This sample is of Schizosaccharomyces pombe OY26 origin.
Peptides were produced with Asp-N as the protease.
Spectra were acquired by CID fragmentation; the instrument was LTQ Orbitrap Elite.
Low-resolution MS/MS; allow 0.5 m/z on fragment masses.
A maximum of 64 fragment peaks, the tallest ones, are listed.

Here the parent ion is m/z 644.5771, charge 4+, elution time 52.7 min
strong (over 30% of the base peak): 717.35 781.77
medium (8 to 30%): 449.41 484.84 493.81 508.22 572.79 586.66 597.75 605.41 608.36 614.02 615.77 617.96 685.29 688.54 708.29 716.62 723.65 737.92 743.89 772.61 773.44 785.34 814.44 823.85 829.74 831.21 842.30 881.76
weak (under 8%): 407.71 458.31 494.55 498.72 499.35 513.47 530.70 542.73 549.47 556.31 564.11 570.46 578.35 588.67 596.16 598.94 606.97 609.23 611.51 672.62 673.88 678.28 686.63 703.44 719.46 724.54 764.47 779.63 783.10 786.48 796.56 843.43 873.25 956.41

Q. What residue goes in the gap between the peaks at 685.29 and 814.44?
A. Delta = 129.15; match: glutamate (E) (residue mass 129.04).

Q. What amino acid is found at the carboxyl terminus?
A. Alanine, written A.

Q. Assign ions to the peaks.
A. y8 at 785.34; y9 at 842.30; y10 at 956.41; y12^2+ at 586.66; y14^2+ at 717.35; y15^2+ at 781.77; y16^2+ at 831.21; y17^2+ at 881.76; b5 at 556.31; b6 at 685.29; b7 at 814.44; b16^3+ at 597.75; b20^3+ at 743.89; y8 13C at 786.48

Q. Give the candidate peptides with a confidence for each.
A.
* (ac)-SKRAAEETVEFNSKNGPGQRGTVA 99%

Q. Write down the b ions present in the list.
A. b5, b6, b7, b16 and b20.

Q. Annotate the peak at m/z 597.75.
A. The annotation at m/z 597.75 is b16^3+, which stands for the first 16 residues (SKRAAEETVEFNSKNG), charge 3+.